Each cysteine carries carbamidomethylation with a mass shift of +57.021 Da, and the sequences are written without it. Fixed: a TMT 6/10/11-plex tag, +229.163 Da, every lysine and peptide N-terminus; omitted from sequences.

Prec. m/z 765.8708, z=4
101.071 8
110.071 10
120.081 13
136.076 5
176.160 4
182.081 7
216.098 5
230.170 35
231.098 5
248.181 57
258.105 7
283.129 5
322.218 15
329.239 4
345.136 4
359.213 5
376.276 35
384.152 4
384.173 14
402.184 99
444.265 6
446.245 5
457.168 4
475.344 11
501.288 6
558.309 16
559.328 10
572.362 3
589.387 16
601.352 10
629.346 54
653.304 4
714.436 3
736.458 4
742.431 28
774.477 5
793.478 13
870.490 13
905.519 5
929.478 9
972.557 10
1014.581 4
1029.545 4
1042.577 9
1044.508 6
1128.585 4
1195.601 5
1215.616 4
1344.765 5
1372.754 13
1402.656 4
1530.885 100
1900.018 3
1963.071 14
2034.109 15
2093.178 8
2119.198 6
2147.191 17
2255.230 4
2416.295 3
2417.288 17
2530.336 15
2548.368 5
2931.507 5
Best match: VDNALQSGNSQESVTEQDSKDSTY (confidence 0.99)
Calculated monoisotopic mass: 3059.4573 Da | Mass error: -1.0 ppm | Share of listed intensity explained: 26% | Bonds covered: 13 of 23 | Specificity: one end was not made by the enzyme | Stretches of unproven order: S7-N9, Q11-V14, T15-Q17, S19-S22
Annotated peaks:
101.071 8 immonium Q
110.071 10 n/a
120.081 13 n/a
136.076 5 immonium Y
176.160 4 n/a
182.081 7 y1+
216.098 5 n/a
230.170 35 whole tag
231.098 5 n/a
248.181 57 n/a
258.105 7 n/a
283.129 5 y2+
322.218 15 n/a
329.239 4 b1+
345.136 4 n/a
359.213 5 n/a
376.276 35 n/a
384.152 4 n/a
384.173 14 n/a
402.184 99 n/a
444.265 6 b2+
446.245 5 n/a
457.168 4 n/a
475.344 11 n/a
501.288 6 n/a
558.309 16 b3+
559.328 10 n/a
572.362 3 n/a
589.387 16 n/a
601.352 10 a4+
629.346 54 b4+
653.304 4 n/a
714.436 3 a5+
736.458 4 n/a
742.431 28 b5+
774.477 5 n/a
793.478 13 n/a
870.490 13 b6+
905.519 5 n/a
929.478 9 y6+
972.557 10 n/a
1014.581 4 n/a
1029.545 4 n/a
1042.577 9 n/a
1044.508 6 y7+
1128.585 4 b9+
1195.601 5 n/a
1215.616 4 b10+
1344.765 5 n/a
1372.754 13 n/a
1402.656 4 y10+
1530.885 100 n/a
1900.018 3 n/a
1963.071 14 n/a
2034.109 15 n/a
2093.178 8 n/a
2119.198 6 n/a
2147.191 17 n/a
2255.230 4 n/a
2416.295 3 n/a
2417.288 17 n/a
2530.336 15 n/a
2548.368 5 n/a
2931.507 5 n/a

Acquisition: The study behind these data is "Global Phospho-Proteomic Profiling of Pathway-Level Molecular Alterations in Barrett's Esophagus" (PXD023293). Species sampled: Homo sapiens. The protease here was trypsin. Spectra from Q Exactive HF-X. Processing: isotope clusters collapsed and converted to charge 1; other peaks left as measured.